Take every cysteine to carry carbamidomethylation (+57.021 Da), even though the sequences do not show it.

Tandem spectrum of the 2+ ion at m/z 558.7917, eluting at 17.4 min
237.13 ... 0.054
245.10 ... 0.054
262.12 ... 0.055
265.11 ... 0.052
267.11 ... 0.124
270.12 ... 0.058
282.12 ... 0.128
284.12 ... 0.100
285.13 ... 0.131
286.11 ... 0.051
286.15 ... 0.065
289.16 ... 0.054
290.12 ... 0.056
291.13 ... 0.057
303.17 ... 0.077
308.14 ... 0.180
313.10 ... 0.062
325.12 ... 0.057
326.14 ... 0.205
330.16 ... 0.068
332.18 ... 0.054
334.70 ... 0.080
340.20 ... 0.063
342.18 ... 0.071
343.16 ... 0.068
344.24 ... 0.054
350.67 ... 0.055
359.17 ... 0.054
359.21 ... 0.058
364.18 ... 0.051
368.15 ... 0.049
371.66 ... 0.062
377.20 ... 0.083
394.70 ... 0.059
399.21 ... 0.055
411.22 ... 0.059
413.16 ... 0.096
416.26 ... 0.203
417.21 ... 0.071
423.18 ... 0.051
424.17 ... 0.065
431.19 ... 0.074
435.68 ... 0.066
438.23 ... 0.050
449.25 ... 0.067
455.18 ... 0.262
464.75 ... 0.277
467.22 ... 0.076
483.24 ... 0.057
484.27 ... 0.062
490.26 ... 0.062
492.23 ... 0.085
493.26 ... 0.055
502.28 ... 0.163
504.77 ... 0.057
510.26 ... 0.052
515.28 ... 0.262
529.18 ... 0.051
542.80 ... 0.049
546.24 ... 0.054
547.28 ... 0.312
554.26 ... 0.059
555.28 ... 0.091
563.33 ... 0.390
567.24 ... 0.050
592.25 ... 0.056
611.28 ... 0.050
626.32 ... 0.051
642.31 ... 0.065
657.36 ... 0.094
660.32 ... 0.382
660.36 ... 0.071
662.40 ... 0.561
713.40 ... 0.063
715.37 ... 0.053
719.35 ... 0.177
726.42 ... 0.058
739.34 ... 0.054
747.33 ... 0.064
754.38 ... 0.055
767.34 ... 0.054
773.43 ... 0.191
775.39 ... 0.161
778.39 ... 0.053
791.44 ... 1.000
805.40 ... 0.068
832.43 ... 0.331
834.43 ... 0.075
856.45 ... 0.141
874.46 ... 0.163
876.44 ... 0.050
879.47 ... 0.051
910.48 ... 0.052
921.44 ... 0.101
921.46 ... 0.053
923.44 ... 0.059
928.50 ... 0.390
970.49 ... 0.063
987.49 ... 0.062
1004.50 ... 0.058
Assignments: y2 303.17, y3 416.26, y4 563.33, y5 662.40, y6 791.44, y7 928.50, y7++ 464.75, y8++ 515.28, b3 326.14, b4 455.18, b5 554.26, y2-NH3 286.15, y6-H2O 773.43, y7-H2O 910.48, b3-H2O 308.14, int(THEV) 467.22
Assignment: STHEVFLQR (0.99)
Modified residues: none
Formula: C49H77N15O15
Monoisotopic mass: 1115.5724 Da
Mass error: -3.1 ppm
Bonds covered: 7 of 8
Species: Mus musculus
Observed mass: 1115.569 Da
Termini: one end was not made by the enzyme
Residues whose order the peaks leave open: Q8-R9

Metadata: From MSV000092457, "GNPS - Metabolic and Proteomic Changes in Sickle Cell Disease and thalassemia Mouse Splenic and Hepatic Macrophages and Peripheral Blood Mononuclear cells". Source species: Mus musculus. Experimental condition: material: spleen macrophages; health: beta-thalassemia; genotype: Hbbth3/+ (heterozygous beta1/beta2 globin deletion). Cleaved with trypsin. Run on timsTOF Pro 2.